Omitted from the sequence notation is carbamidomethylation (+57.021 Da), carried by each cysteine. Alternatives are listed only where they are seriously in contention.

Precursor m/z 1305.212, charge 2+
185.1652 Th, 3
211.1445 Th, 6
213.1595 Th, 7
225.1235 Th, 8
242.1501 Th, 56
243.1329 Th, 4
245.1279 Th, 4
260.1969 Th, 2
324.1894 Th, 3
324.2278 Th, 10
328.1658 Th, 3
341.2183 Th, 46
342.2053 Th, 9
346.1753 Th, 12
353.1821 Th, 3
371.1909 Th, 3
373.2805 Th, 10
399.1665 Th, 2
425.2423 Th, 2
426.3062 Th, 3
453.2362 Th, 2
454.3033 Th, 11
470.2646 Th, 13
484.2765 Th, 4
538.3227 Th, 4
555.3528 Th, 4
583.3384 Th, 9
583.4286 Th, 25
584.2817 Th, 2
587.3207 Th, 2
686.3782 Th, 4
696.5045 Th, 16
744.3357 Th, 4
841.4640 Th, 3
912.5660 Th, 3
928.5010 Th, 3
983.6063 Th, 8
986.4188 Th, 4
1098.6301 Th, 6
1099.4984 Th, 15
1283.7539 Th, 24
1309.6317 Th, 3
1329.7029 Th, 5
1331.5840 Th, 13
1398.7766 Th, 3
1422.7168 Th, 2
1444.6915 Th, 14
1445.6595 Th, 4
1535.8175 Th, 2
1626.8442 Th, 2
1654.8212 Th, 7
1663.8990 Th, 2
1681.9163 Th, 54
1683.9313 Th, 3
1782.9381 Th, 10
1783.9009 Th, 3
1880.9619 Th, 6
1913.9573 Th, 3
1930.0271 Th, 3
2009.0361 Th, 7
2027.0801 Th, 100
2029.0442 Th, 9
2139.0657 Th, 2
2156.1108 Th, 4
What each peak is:
  260.20 y2 +IK
  373.28 y3 +L
  583.43 y5 +PI
  696.50 y6 +L
  912.57 y8 +TD
  983.61 y9 +A
  1098.63 y10 +D
  1283.75 y12 +GK
  1398.78 y13 +D
  1681.92 y15 +PW
  841.46 y15^2
  1782.94 y16 +T
  1930.03 y17 +F
  2027.08 y18 +P
  2156.11 y19 +E
  242.15 b2 +LQ
  341.22 b3 +V
  454.30 b4 +L
  583.34 b5 +E
  928.50 b8 +PFT
  1626.84 b14
  1913.96 b17 +ATD
  1663.90 y15-H2O
  2139.07 y19-NH3
  225.12 b2-NH3
  324.19 b3-NH3
  1309.63 b11-NH3
  2009.04 b18-H2O
  426.31 a4
  555.35 a5
  185.17 VL-CO internal
  211.14 LP internal
  213.16 VL internal
  243.13 LE internal
  245.13 PF internal
  324.23 LPI internal
  328.17 PFT-H2O internal
  346.18 PFT internal
  399.17 PWD internal
  584.28 PWDGK internal
  744.34 PFTPWD internal
Proposed peptides:
- LQVLEPFTPWDGKDATDLPILIK - 99%
Modifications: none | Theoretical neutral mass: 2608.4152 Da | Explained intensity: 79% | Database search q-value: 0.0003 | Precursor neutral mass: 2608.409 Da | Residues whose order the peaks leave open: L1-Q2, P9-W10, G12-K13, T16-D17, P19-I20, I22-K23

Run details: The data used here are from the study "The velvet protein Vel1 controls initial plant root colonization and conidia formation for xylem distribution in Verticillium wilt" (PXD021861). Sample from Verticillium dahliae JR2. Conditions of this sample: strain: JR2; material: mycelium; medium: potato dextrose medium; time: 72 h growth; extract: GFP-Trap affinity pull-down. The proteins underwent trypsin digestion. Instrument = Q Exactive HF. Note that fragments of known charge are reported as if singly charged.